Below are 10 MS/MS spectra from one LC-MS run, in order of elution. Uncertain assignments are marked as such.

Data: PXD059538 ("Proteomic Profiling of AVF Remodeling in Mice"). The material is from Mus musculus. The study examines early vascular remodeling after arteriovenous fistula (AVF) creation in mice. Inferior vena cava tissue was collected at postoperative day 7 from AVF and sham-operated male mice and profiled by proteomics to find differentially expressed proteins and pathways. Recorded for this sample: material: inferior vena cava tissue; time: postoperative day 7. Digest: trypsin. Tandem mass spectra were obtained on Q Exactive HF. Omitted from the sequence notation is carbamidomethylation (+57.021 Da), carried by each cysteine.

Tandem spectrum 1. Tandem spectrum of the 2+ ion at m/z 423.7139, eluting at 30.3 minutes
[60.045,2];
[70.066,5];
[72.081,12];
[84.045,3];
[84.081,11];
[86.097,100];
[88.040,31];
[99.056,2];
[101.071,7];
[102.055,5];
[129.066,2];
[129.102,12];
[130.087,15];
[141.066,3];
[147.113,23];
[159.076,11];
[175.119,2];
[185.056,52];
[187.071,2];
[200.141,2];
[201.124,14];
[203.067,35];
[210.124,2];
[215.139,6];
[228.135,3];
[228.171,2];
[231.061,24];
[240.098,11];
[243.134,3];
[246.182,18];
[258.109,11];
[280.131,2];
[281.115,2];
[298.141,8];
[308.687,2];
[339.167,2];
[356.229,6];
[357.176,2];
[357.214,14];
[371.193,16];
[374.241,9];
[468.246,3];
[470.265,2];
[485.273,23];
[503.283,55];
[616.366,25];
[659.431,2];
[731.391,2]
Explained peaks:
y1 +K 147.113
y2 +V 246.182
y3 +Q 374.241
y4 +E 503.283
y5 +I 616.366
y5++ 308.687
y6 +D 731.391
b2 +DD 231.061
y1-H2O 129.102
y1-NH3 130.087
y2-H2O 228.171
y3-H2O 356.229
y3-NH3 357.214
y4-H2O 485.273
a1 88.040
a2 203.067
internal QV-CO 200.141
internal IE-CO 215.139
internal QV 228.135
internal EQ-H2O 240.098
internal IE 243.134
internal EQ 258.109
internal EQV-H2O 339.167
internal EQV 357.176
internal IEQ 371.193
imm(V) 72.081
imm(E-H2O) 84.045
imm(K-NH3) 84.081
imm(L/I) 86.097
imm(Q) 101.071
imm(E) 102.055
Likeliest peptide: DDIEQVK, probability 0.99
Theoretical neutral mass: 845.4131 Da | Precursor mass error: +0.2 ppm | Bonds covered: 6 of 6 | Order not fixed by the main ion series: none

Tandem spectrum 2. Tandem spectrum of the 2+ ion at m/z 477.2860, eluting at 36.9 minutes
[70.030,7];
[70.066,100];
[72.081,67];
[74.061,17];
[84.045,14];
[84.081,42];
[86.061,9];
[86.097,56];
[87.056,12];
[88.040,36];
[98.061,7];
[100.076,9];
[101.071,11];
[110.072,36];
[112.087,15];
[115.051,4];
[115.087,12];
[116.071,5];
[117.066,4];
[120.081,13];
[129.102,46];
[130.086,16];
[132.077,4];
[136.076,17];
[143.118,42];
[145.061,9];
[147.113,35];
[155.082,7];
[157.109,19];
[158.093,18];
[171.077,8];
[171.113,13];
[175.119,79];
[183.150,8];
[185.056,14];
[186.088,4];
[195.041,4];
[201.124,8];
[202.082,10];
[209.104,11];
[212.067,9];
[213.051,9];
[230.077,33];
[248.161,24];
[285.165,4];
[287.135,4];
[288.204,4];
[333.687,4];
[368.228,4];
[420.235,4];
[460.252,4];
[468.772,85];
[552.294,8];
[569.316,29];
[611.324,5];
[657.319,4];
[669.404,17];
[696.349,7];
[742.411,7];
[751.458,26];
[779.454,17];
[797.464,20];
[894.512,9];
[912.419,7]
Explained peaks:
y1 +R 175.119
y2 +I 288.204
y7 669.404
y8 +Q 797.464
b2 +RQ 285.165
b6 569.316
b7++ +P 333.687
b8 +I 779.454
y1-H2O 157.109
y1-NH3 158.093
y3-NH3 368.228
b6-NH3 552.294
a8 751.458
precursor-NH3++ 468.772
imm(P) 70.066
imm(Q-NH3) 84.045
imm(L/I) 86.097
imm(Q) 101.071
imm(R-NH3) 112.087
Likeliest peptide: RQGGLGPIR, probability 0.99
Theoretical neutral mass: 952.5566 Da | Precursor mass error: +0.8 ppm | Bonds covered: 5 of 8 | Order not fixed by the main ion series: G3-G6

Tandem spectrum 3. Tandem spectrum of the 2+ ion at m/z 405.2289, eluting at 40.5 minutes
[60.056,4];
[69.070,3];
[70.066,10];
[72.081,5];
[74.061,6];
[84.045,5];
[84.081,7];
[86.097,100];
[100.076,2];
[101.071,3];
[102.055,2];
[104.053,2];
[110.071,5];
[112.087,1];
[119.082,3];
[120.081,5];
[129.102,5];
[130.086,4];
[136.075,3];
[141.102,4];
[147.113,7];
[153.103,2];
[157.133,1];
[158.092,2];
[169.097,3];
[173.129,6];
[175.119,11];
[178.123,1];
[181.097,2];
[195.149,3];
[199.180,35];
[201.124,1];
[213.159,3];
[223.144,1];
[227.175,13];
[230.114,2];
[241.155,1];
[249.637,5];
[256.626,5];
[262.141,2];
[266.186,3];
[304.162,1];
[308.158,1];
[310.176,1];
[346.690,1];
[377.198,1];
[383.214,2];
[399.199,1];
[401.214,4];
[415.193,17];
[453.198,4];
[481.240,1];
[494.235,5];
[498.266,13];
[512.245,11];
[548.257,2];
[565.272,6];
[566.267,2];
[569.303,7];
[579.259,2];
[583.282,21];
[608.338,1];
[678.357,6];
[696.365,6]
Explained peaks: none made
Likeliest peptide: unassigned

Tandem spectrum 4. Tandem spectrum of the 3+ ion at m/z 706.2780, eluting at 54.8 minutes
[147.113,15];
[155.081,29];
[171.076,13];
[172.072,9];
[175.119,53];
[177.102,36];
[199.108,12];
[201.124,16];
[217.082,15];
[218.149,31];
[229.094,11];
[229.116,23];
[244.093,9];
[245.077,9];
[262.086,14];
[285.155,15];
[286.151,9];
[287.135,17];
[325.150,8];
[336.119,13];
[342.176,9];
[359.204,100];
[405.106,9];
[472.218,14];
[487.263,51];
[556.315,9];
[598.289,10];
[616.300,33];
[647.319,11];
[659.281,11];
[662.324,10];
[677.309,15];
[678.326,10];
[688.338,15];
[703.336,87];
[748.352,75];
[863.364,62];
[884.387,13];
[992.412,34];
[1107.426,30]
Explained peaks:
y1 +R 175.119
y3 +PS 359.204
y4 +Q 487.263
y5 +E 616.300
y6 +S 703.336
y7 +C 863.364
y8 +E 992.412
y9 +D 1107.426
y3-NH3 342.176
y5-H2O 598.289
y11-H2O++ 659.281
internal DI-CO 201.124
internal SE 217.082
internal DI 229.116
internal DE 245.077
internal TC 262.086
internal GQT 287.135
internal DEC 405.106
Likeliest peptide: GDGQTCYDIDECSEQPSR, probability 0.90
Theoretical neutral mass: 2115.8110 Da | Precursor mass error: +0.6 ppm | Bonds covered: 8 of 17 | Order not fixed by the main ion series: G1-I9, P16-S17

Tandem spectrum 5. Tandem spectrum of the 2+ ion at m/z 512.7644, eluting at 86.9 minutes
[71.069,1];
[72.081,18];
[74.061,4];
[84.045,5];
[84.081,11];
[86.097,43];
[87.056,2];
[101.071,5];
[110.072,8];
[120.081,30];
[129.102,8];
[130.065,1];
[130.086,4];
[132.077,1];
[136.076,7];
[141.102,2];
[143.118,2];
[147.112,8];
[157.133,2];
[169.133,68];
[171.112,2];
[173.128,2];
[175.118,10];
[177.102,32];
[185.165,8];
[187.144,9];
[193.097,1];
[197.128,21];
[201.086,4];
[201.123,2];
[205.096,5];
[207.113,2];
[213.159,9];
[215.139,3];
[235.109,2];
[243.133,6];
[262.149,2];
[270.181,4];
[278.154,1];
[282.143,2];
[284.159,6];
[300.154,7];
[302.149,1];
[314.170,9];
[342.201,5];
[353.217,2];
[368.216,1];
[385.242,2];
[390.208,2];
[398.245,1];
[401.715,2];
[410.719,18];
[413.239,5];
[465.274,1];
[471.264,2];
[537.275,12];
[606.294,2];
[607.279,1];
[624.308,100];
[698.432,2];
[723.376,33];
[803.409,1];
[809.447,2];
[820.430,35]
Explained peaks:
y1 +R 175.118
y2 +S 262.149
y3 +Q 390.208
y4 +F 537.275
y5 +S 624.308
y6 +V 723.376
y7 +P 820.430
y7++ 410.719
b2 +GF 205.096
b3 +P 302.149
y5-H2O 606.294
y5-NH3 607.279
y7-NH3 803.409
y7-H2O++ 401.715
a2 177.102
internal PV-CO 169.133
internal PV 197.128
internal SF-CO 207.113
internal SF 235.109
internal PVS 284.159
imm(V) 72.081
imm(Q-NH3) 84.045
imm(Q) 101.071
imm(F) 120.081
Likeliest peptide: GFPVSFQSR, probability 0.99
Theoretical neutral mass: 1023.5138 Da | Precursor mass error: +0.5 ppm | Bonds covered: 7 of 8 | Order not fixed by the main ion series: G1-F2

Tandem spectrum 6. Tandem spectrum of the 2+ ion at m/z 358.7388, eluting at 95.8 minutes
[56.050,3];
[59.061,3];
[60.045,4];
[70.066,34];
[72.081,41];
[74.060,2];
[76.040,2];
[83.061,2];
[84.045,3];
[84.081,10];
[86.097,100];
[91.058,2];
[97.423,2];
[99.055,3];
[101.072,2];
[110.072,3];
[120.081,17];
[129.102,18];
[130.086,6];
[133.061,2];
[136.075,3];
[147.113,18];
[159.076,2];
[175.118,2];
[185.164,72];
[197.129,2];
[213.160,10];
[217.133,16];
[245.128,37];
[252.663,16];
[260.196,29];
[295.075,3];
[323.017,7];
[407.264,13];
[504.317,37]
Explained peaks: none made
Likeliest peptide: unassigned

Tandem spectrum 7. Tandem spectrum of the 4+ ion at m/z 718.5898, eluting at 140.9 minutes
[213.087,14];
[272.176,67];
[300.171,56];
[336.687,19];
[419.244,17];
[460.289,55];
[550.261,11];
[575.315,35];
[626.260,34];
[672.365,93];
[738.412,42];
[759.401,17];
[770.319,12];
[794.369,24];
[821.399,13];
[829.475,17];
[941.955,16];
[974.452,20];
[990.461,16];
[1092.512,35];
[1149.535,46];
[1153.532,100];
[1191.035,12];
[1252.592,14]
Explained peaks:
y4 460.289
y5 +D 575.315
y6 +P 672.365
y6++ 336.687
y7 +S 759.401
y9 +CA 990.461
y10 +Y 1153.532
y11 +V 1252.592
b2 +LW 300.171
b6 794.369
a2 272.176
internal PD 213.087
Likeliest peptide: LWLEDHMPEALM(ox)HVYCASPDLATR, probability 0.50; alternatively LWLEDHM(ox)PEALMHVYCASPDLATR, probability 0.40
The peaks do not settle the modification site.

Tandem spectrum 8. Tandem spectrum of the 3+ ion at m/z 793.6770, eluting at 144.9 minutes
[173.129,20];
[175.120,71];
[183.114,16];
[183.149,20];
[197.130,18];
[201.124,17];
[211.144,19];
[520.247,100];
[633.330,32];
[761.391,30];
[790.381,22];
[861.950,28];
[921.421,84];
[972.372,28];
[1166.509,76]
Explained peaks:
y1 +R 175.120
y5 520.247
y6 +I 633.330
y7 +Q 761.391
y8 +C 921.421
y10 +NM 1166.509
b8 972.372
Likeliest peptide: EGYCFSEVLQNMCQIGSSNR, probability 0.90
Theoretical neutral mass: 2378.0090 Da | Precursor mass error: +0.1 ppm | Bonds covered: 7 of 19 | Order not fixed by the main ion series: E1-V8, L9-Q10, N11-M12, G16-N19

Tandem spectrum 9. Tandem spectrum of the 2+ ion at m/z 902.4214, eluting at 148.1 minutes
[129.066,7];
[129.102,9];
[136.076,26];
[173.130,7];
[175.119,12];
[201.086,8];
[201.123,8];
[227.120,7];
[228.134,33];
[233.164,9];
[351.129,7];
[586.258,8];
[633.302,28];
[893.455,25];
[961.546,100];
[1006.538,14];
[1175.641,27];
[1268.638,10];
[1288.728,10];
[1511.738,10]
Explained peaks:
y1 +R 175.119
y5 633.302
y7 +FI 893.455
y8 +L 1006.538
y10 +DF 1268.638
imm(Y) 136.076
Likeliest peptide: YEDQDFLFIPTMER, probability 0.90
Theoretical neutral mass: 1802.8185 Da | Precursor mass error: +5.4 ppm | Bonds covered: 5 of 13 | Order not fixed by the main ion series: Y1-Q4, D5-F6, F8-I9, P10-E13

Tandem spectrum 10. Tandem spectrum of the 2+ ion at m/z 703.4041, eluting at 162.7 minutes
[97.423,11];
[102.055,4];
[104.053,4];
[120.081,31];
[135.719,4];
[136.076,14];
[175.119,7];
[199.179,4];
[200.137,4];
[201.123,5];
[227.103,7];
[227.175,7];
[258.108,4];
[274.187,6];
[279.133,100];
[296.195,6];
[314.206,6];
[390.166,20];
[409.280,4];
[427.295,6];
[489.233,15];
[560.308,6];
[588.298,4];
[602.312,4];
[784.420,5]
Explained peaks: none made
Likeliest peptide: no confident match